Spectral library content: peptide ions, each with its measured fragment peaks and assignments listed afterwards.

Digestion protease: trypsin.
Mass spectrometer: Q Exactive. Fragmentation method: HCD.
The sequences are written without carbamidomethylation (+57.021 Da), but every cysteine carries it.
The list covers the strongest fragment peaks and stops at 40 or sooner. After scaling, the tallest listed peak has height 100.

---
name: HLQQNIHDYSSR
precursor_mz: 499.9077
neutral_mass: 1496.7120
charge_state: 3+
msms:
  110.071: 100  # immonium H
  129.102: 52
  130.086: 23
  136.075: 14  # immonium Y
  147.112: 51
  158.092: 13  # y1-NH3
  173.128: 30
  175.118: 37  # y1
  177.101: 21
  187.107: 14
  201.122: 28
  212.102: 17
  223.154: 24  # a2
  251.149: 27  # b2
  260.196: 17
  272.170: 19
  369.138: 32
  382.668: 22  # y6++
  400.256: 19
  401.161: 13
  407.230: 14
  450.777: 60
  490.789: 12
  491.314: 24
  493.883: 15
  494.214: 34
  512.244: 24  # y4
  557.363: 49
  615.285: 14  # y10-H2O++
  615.779: 25  # y10-NH3++
  621.311: 19  # b5
  622.299: 12
  627.269: 39  # y5
  680.832: 14  # y11++
  734.392: 18  # b6
  740.427: 18
  764.328: 31  # y6
  799.502: 38
  853.509: 13
  900.550: 15
Confidence: 99%

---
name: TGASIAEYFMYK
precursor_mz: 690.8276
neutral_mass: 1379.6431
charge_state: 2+
msms:
  120.081: 37  # immonium F
  127.086: 12
  129.102: 19  # y1-H2O
  131.081: 29  # a2
  136.075: 34  # immonium Y
  147.112: 17  # y1
  157.133: 18  # IA-CO internal
  158.092: 18
  159.076: 77  # b2
  173.128: 25  # SI-CO internal
  175.118: 22
  183.148: 11
  185.091: 14
  185.128: 12  # IA internal
  201.123: 21  # SI internal
  230.112: 33  # b3
  244.164: 100
  254.149: 10  # ASI-H2O internal
  272.159: 64  # ASI internal
  299.134: 36  # b4-H2O
  310.175: 18  # y2
  317.144: 18  # b4
  341.181: 12
  371.227: 39
  412.218: 12  # b5-H2O
  441.214: 14  # y3
  470.295: 21
  488.284: 11
  588.284: 15  # y4
  700.358: 38
  751.345: 17  # y5
  813.442: 27
  880.386: 23  # y6
  912.511: 37
  951.422: 80  # y7
  963.464: 12
  1011.579: 47
  1064.505: 19  # y8
  1110.645: 78
  1151.539: 23  # y9
Confidence: 99%